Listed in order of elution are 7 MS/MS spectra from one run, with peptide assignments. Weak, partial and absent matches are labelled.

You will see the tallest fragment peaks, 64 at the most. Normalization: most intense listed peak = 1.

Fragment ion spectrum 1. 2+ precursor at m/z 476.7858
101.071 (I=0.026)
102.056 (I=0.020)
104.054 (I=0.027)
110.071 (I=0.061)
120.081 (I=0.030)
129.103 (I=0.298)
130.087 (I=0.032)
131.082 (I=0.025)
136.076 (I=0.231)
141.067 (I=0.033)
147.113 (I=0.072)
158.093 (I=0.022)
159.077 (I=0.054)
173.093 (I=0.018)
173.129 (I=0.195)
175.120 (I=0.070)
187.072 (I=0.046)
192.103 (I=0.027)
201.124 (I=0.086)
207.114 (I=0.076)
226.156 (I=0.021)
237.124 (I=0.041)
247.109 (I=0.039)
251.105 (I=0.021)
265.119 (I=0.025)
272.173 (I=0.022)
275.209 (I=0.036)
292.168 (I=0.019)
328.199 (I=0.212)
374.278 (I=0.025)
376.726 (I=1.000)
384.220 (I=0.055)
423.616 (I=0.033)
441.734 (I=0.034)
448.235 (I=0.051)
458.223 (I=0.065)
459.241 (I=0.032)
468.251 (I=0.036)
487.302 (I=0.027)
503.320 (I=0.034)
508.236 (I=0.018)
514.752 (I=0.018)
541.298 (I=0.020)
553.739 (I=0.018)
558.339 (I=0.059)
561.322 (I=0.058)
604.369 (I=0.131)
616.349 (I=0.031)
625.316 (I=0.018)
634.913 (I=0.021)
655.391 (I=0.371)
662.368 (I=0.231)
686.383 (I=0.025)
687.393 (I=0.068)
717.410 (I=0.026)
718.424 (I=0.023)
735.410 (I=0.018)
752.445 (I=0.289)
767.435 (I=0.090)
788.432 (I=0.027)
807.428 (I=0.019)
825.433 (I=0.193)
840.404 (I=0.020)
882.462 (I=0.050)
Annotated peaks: 175.120 y1, 487.302 y4, 558.339 y5, 655.391 y6, 328.199 y6^2, 752.445 y7, 376.726 y7^2, 201.124 b2, 158.093 y1-NH3, 173.129 a2, 101.071 immonium Q
Match: SLPPAQAIR
P(correct): 0.85
Next best: nothing close
Modified residues: none
Bonds covered: 5 of 8
Measured neutral mass: 951.557 Da
Likely co-fragmented peptide: KYTLAMAR (2+, m/z 477.27): 292.168 b2, 448.235 y4, 561.322 y5, 662.368 y6, 825.433 y7

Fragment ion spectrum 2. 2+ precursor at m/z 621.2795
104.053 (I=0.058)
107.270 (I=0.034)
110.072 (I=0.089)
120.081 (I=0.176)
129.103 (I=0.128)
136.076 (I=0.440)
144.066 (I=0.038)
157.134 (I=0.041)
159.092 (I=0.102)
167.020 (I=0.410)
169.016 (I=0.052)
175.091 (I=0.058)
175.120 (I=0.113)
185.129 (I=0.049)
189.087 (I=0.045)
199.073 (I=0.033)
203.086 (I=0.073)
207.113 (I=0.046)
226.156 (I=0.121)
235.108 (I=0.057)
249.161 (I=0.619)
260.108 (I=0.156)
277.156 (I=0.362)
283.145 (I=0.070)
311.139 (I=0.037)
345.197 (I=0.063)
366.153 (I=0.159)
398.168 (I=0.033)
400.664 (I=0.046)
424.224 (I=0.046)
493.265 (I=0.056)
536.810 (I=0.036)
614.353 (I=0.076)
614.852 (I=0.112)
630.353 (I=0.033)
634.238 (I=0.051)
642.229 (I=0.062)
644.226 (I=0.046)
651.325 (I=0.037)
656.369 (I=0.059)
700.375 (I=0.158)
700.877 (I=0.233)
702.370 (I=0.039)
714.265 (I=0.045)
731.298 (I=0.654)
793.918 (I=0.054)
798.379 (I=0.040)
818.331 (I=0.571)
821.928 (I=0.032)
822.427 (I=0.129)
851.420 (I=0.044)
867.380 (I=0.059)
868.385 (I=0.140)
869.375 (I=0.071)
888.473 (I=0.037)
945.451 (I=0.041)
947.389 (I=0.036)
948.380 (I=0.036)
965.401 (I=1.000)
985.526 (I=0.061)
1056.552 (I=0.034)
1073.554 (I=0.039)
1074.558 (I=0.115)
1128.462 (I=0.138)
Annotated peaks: 175.120 y1, 965.401 y7, 1128.462 y8, 277.156 b2, 311.139 y5-H2O^2, 947.389 y7-H2O, 948.380 y7-NH3, 249.161 a2, 136.076 immonium Y
Match: IYYYDYEGR
P(correct): 0.25
Next best: nothing close
Measured neutral mass: 1240.544 Da

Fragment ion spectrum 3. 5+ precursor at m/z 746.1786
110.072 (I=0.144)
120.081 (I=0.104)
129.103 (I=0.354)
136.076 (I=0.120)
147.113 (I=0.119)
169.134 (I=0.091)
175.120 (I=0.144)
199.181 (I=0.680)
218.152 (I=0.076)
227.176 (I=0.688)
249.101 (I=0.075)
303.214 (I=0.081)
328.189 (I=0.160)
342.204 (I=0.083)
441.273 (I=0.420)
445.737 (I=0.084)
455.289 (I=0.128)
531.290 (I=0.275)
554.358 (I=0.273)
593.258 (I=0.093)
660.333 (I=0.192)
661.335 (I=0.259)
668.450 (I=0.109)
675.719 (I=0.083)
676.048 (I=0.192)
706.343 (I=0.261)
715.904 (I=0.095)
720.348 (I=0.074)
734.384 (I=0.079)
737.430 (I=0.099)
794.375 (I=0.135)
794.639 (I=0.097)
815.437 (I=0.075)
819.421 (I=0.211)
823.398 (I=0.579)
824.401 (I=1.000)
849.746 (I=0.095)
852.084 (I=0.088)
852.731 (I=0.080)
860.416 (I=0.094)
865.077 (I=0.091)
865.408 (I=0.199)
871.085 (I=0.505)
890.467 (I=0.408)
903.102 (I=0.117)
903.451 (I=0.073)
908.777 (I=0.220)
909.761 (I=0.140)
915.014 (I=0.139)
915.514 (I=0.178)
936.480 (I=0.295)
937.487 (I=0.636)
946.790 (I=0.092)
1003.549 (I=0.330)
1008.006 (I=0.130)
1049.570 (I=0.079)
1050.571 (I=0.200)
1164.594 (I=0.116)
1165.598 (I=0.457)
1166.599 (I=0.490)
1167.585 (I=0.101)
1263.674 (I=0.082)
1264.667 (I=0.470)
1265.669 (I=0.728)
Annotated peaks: 147.113 y1, 720.348 y11^2, 1008.006 y16^2, 871.085 y22^3, 908.777 y23^3, 593.258 b5, 706.343 b6, 819.421 b7, 890.467 b8, 445.737 b8^2, 1003.549 b9, 129.103 y1-H2O, 110.072 immonium H, 120.081 immonium F, 136.076 immonium Y
Match: KYGDEILALLGTADDHPVLHEMWHM[+15.9949]SDLFTKK
P(correct): 0.50
Next best: KYGDEILALLGTADDHPVLHEM[+15.9949]WHMSDLFTKK [0.35]
Measured neutral mass: 3725.857 Da
Likely co-fragmented peptide: LIVDLIYEGGLER (2+, m/z 745.42): 175.120 y1, 227.176 b2, 441.273 b4, 531.290 y5, 554.358 b5, 660.333 y6, 823.398 y7, 936.480 y8, 1049.570 y9, 1164.594 y10

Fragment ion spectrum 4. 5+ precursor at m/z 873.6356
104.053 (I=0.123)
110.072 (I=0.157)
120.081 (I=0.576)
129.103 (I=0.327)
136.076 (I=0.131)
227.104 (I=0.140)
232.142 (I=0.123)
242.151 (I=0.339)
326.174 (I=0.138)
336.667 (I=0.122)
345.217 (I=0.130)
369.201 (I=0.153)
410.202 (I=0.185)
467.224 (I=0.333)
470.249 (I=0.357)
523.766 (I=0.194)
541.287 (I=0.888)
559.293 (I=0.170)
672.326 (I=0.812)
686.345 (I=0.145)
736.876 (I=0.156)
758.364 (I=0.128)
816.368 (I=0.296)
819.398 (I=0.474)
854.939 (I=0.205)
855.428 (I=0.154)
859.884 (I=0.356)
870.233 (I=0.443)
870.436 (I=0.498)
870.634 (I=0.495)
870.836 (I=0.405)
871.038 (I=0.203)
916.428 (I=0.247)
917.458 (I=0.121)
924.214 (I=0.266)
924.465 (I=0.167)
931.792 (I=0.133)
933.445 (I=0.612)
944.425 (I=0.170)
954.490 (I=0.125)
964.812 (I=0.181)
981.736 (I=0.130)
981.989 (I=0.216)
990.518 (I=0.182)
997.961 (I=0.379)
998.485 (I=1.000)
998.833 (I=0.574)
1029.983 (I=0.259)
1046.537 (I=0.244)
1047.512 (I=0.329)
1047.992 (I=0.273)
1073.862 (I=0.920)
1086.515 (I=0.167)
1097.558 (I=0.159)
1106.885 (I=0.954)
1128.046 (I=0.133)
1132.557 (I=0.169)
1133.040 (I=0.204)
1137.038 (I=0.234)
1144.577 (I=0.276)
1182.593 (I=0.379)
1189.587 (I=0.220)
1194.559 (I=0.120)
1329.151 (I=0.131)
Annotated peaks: 232.142 y2, 369.201 y3, 470.249 y4, 541.287 y5, 672.326 y6, 336.667 y6^2, 819.398 y7, 410.202 y7^2, 933.445 y8, 467.224 y8^2, 1046.537 y9, 523.766 y9^2, 686.345 y12^2, 736.876 y13^2, 854.939 y15^2, 954.490 y17^2, 559.293 b5, 1029.983 b18^2, 1086.515 b19^2, 1137.038 b20^2, 758.364 b20^3, 931.792 b25^3, 964.812 b26^3, 998.485 b27^3, 1073.862 b29^3, 1106.885 b30^3, 1144.577 b31^3, 1182.593 b32^3, 1097.558 b10-NH3, 1128.046 b20-H2O^2, 870.233 parent-NH3^5, 227.104 PE internal, 326.174 PEV internal, 104.053 immonium M, 110.072 immonium H, 120.081 immonium F, 870.436 parent-NH3^5+i, 870.634 parent-NH3^5+2i, 870.836 parent-NH3^5+3i
Match: KGEMIILVDDEDRENEGDLTIAAQHVTPEVINFMATHGR
P(correct): 0.90
Next best: nothing close
Modified residues: none
Bonds covered: 18 of 38
Measured neutral mass: 4363.142 Da

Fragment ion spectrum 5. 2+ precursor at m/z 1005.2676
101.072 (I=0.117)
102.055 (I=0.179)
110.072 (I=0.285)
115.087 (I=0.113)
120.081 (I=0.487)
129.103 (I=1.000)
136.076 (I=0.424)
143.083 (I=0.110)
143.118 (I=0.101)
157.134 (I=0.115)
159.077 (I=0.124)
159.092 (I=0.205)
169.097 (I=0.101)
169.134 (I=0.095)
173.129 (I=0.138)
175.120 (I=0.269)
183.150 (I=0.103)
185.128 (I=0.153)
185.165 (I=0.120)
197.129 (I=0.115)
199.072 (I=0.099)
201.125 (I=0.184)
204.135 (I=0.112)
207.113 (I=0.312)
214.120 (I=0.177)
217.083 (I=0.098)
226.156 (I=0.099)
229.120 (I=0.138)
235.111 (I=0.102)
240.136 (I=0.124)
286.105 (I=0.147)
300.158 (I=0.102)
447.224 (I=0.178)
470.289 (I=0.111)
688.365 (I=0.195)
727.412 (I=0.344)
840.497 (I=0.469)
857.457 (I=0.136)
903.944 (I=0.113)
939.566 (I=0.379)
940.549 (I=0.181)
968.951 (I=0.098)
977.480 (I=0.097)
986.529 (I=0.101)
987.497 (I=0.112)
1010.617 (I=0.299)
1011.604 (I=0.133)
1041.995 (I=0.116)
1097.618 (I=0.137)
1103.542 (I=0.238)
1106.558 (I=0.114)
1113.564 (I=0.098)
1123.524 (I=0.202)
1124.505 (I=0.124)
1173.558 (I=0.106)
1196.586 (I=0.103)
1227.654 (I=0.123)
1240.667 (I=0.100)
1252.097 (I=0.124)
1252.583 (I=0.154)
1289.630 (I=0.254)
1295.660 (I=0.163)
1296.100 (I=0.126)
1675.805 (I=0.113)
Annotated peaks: nothing assigned
Match: no reliable match
Measured neutral mass: 2008.521 Da

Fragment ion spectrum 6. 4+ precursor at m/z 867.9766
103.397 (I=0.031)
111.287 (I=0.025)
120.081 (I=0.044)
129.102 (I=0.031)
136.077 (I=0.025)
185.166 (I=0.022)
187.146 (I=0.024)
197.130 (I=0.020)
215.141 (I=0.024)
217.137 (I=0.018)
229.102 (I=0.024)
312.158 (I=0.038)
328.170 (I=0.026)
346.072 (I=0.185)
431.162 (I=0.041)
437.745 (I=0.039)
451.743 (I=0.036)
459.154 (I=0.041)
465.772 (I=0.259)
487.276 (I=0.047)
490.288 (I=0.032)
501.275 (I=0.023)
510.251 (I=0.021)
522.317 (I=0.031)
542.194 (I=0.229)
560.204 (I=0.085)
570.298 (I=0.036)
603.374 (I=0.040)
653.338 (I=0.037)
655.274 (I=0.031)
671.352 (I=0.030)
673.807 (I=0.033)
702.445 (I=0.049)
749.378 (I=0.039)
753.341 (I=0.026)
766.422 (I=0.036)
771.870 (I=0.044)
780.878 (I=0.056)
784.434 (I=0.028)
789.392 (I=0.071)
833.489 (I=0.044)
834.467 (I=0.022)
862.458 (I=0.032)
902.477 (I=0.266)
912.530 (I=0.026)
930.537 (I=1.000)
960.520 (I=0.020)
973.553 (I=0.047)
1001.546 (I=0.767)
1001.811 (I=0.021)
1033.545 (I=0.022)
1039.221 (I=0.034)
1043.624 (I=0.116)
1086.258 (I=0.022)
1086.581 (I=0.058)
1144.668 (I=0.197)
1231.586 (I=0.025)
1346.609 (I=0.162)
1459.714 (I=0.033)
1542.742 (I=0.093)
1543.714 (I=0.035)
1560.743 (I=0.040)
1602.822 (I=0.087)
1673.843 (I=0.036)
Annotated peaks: nothing assigned
Match: no reliable match
Measured neutral mass: 3467.877 Da

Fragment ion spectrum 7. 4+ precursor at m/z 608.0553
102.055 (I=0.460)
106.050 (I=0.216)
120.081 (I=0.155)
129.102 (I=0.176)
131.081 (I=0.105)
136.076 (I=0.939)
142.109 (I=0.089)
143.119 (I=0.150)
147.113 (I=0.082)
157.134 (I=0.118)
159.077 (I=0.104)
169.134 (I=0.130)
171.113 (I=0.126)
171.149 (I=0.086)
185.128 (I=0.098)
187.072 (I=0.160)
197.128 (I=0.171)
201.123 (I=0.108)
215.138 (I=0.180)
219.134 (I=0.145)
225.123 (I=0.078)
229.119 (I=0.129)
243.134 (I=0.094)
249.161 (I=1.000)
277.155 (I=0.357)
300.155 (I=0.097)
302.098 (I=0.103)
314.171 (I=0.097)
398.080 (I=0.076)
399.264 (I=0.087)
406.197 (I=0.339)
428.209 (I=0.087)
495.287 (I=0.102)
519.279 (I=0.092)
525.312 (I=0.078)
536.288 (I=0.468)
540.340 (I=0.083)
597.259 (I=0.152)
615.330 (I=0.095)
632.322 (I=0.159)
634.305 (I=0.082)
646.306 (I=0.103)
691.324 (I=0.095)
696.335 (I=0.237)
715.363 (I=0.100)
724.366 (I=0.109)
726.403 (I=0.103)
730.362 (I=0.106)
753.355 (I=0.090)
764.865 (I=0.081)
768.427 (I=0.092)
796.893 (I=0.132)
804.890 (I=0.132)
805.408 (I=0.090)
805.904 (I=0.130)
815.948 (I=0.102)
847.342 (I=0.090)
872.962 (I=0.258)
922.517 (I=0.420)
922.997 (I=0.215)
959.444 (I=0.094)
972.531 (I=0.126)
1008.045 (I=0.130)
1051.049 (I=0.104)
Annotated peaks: nothing assigned
Match: none found
Measured neutral mass: 2428.192 Da

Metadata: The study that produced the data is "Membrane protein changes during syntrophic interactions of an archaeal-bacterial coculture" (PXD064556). Species in the dataset: Nitratidesulfovibrio vulgaris str. Hildenborough and Methanococcus maripaludis S2. Sample conditions: material: whole cells; medium: CCMA medium, anaerobic, 37 °C; time: stationary phase. Digestion of the proteins employed trypsin. For these measurements the instrument was Orbitrap Exploris 480 and fragmentation was done by HCD.